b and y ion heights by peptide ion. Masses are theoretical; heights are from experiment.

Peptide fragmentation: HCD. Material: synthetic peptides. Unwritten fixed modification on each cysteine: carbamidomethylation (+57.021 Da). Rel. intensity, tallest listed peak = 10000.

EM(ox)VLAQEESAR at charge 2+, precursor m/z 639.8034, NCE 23
790.369 ... 10000 [y7]; 719.332 ... 5840 [y6]; 903.453 ... 4529 [y8]; 591.273 ... 3467 [y5]; 277.085 ... 2908 [b2]
1002.521 ... 2776 [y9]; 376.154 ... 2722 [b3]; 462.231 ... 1570 [y4]; 489.238 ... 1177 [b4]; 333.188 ... 1166 [y3]
501.764 ... 930 [y9++]; 560.275 ... 691 [b5]; 452.230 ... 627 [y8++]; 175.119 ... 375 [y1]; 246.156 ... 374 [y2]
575.282 ... 334 [y10++]; 688.333 ... 253 [b6]; 817.376 ... 117 [b7]; 360.170 ... 99 [y6++]; 946.419 ... 77 [b8]
395.688 ... 66 [y7++]; 1104.488 ... 24 [b10]; 1033.451 ... 19 [b9]

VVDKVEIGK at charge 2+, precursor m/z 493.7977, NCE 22
788.451 ... 10000 [y7]; 199.144 ... 3943 [b2]; 394.729 ... 2029 [y7++]; 670.377 ... 1415 [b6]; 545.329 ... 1396 [y5]
317.218 ... 1345 [y3]; 673.424 ... 1227 [y6]; 783.461 ... 1132 [b7]; 204.134 ... 646 [y2]; 887.520 ... 484 [y8]
840.483 ... 452 [b8]; 147.113 ... 345 [y1]

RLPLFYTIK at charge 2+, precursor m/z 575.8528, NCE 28
147.113 ... 10000 [y1]; 891.509 ... 9629 [b7]; 627.398 ... 7300 [b5]; 1004.593 ... 6133 [b8]; 260.197 ... 5386 [y2]
790.461 ... 5269 [b6]; 446.258 ... 3284 [b7++]; 361.245 ... 2944 [y3]; 480.329 ... 2125 [b4]; 395.734 ... 1819 [b6++]
524.308 ... 1434 [y4]; 270.192 ... 1298 [b2]; 881.513 ... 1254 [y7]; 994.597 ... 603 [y8]; 671.376 ... 582 [y5]
441.260 ... 378 [y7++]; 314.202 ... 356 [b5++]; 784.460 ... 89 [y6]; 502.800 ... 62 [b8++]

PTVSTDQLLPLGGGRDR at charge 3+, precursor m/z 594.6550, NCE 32
792.429 ... 10000 [y15++]; 742.894 ... 9727 [y14++]; 842.952 ... 7358 [y16++]; 591.341 ... 4026 [y11++]; 199.108 ... 3938 [b2]
175.119 ... 3604 [y1]; 699.378 ... 3064 [y13++]; 414.228 ... 2479 [y8++]; 648.855 ... 2072 [y12++]; 827.448 ... 1610 [y8]
470.770 ... 1062 [y9++]; 617.311 ... 961 [y6]; 730.395 ... 954 [y7]; 804.423 ... 937 [b16++]; 842.425 ... 724 [b8]
527.312 ... 622 [y10++]; 560.290 ... 619 [y5]; 298.176 ... 574 [b3]; 309.159 ... 292 [y6++]

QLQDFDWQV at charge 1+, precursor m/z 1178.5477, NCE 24
933.410 ... 10000 [b7]; 1061.469 ... 8296 [b8]; 747.331 ... 7783 [b6]; 937.405 ... 4575 [y7]; 632.304 ... 4058 [b5]
370.208 ... 2252 [b3]; 432.224 ... 1958 [y3]; 485.235 ... 1740 [b4]

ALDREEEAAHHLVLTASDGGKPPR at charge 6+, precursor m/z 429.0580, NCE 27
369.224 ... 10000 [y3]; 630.292 ... 7783 [b11++]; 686.834 ... 6548 [b12++]; 407.214 ... 6382 [y8++]; 442.733 ... 5371 [y9++]
493.257 ... 5132 [y10++]; 306.185 ... 4595 [y6++]; 363.698 ... 4338 [y7++]; 736.368 ... 3455 [b13++]; 549.799 ... 3428 [y11++]
185.128 ... 2372 [b2]; 458.225 ... 1781 [b12+++]; 726.389 ... 1777 [y7]; 175.119 ... 1636 [y1]; 1122.517 ... 1611 [b10]
611.362 ... 1591 [y6]; 561.762 ... 1298 [b10++]; 813.421 ... 1119 [y8]; 792.910 ... 994 [b14++]; 554.341 ... 865 [y5]
491.248 ... 701 [b13+++]; 272.172 ... 592 [y2]

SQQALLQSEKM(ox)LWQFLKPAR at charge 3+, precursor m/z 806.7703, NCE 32
216.098 ... 10000 [b2]; 343.209 ... 9014 [y3]; 859.515 ... 6421 [y7]; 344.156 ... 5918 [b3]; 415.194 ... 5859 [b4]
731.456 ... 5718 [y6]; 1038.077 ... 5234 [y17++]; 471.304 ... 5215 [y4]; 946.017 ... 4536 [y15++]; 1002.559 ... 4395 [y16++]
825.445 ... 3721 [y13++]; 1045.594 ... 3477 [y8]; 584.388 ... 3328 [y5]; 1102.106 ... 2935 [y18++]; 528.278 ... 2781 [b5]
889.475 ... 2737 [y14++]; 1158.678 ... 1776 [y9]; 175.119 ... 1738 [y1]; 641.362 ... 1628 [b6]; 1305.714 ... 925 [y10]
630.816 ... 896 [b11++]; 523.301 ... 883 [y8++]; 717.408 ... 867 [y11++]; 781.929 ... 816 [y12++]; 769.420 ... 791 [b7]

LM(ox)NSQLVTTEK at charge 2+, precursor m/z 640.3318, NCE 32
1019.537 ... 10000 [y9]; 478.251 ... 9688 [y4]; 261.127 ... 5762 [b2]; 577.319 ... 4836 [y5]; 690.403 ... 3828 [y6]
905.494 ... 3633 [y8]; 377.203 ... 3376 [y3]; 818.462 ... 2137 [y7]; 147.113 ... 1974 [y1]; 276.155 ... 1661 [y2]
375.170 ... 1242 [b3]; 583.790 ... 1135 [y10++]; 590.260 ... 828 [b5]; 462.202 ... 745 [b4]; 1166.572 ... 584 [y10]
703.344 ... 437 [b6]; 409.735 ... 64 [y7++]

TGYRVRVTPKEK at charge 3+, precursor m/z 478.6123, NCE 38
579.841 ... 10000 [b10++]; 147.113 ... 4136 [y1]; 644.362 ... 3989 [b11++]; 467.267 ... 3701 [b8++]; 367.209 ... 1722 [b6++]
276.155 ... 1302 [y2]; 501.303 ... 778 [y4]; 159.076 ... 699 [b2]; 478.241 ... 526 [b4]; 515.793 ... 444 [b9++]
416.743 ... 421 [b7++]; 1030.579 ... 232 [b9]; 666.891 ... 208 [y11++]; 404.250 ... 200 [y3]; 602.351 ... 199 [y5]
577.309 ... 178 [b5]; 478.798 ... 148 [y8++]; 322.140 ... 108 [b3]; 733.410 ... 102 [b6]; 251.155 ... 44 [y4++]

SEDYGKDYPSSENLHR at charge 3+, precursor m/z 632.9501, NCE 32
939.464 ... 10000 [y8]; 840.884 ... 6440 [y14++]; 842.411 ... 6025 [y7]; 217.082 ... 5430 [b2]; 755.379 ... 4890 [y6]
539.305 ... 3879 [y4]; 783.371 ... 3857 [y13++]; 958.379 ... 3806 [b8]; 332.109 ... 3782 [b3]; 470.236 ... 3594 [y8++]
701.839 ... 3411 [y12++]; 1102.528 ... 2656 [y9]; 1217.555 ... 2469 [y10]; 795.316 ... 2467 [b7]; 668.347 ... 2328 [y5]
175.119 ... 2305 [y1]; 312.178 ... 2058 [y2]; 425.262 ... 1407 [y3]; 673.328 ... 1050 [y11++]; 551.767 ... 941 [y9++]
378.193 ... 875 [y6++]; 905.406 ... 580 [y15++]; 609.281 ... 432 [y10++]; 680.289 ... 428 [b6]; 495.172 ... 220 [b4]
1142.464 ... 204 [b10]; 270.156 ... 190 [y4++]; 552.194 ... 183 [b5]; 334.677 ... 158 [y5++]; 1472.581 ... 152 [b13]
793.336 ... 126 [b14++]